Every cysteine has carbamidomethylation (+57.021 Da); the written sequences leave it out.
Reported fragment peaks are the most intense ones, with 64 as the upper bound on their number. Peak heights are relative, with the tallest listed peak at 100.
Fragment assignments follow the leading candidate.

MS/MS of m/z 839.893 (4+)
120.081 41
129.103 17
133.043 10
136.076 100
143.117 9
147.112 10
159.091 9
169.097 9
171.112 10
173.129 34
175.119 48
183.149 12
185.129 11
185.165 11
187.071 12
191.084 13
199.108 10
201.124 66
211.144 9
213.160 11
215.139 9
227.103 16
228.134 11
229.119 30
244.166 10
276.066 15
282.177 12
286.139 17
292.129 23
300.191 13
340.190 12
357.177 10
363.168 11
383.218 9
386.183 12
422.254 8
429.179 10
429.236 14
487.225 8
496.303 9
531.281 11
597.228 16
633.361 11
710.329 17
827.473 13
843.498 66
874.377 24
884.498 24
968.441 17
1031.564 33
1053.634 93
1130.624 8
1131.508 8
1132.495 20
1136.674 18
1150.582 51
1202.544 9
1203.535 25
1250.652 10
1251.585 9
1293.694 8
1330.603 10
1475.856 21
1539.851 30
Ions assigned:
120.081 → imm. F
133.043 → imm. C(cam)
136.076 → imm. Y
175.119 → y1
292.129 → internal-GYA
340.190 → internal-PEL
383.218 → y3
422.254 → y7^2
429.179 → b5
487.225 → internal-PELM(+15.99)
496.303 → y4
597.228 → b7-17
633.361 → y5
843.498 → y7
874.377 → b9
1053.634 → y9
1136.674 → y10-64
1475.856 → y13-64
1539.851 → y13
Peptide: QGAGDQGLM(+15.99)FGYACDETPELM(+15.99)PLPIHLAHR
Chance of being right: 90%
Elemental formula: C145H222N40O46S3; Calculated monoisotopic mass: 3355.5424 Da; Explained intensity: 44%; Cleavages seen: 9 of 29; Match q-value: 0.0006; Taxon: Streptomyces rimosus; Precursor neutral mass: 3355.543 Da

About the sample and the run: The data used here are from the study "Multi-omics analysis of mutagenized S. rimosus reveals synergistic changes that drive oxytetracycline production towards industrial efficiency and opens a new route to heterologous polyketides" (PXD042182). Origin (species): Streptomyces rimosus subsp. rimosus. Recorded for this sample: material: cells. Proteins were digested with trypsin. Instrument: Q Exactive HF. Fragment peaks have been charge-reduced to 1+ wherever their charge could be determined.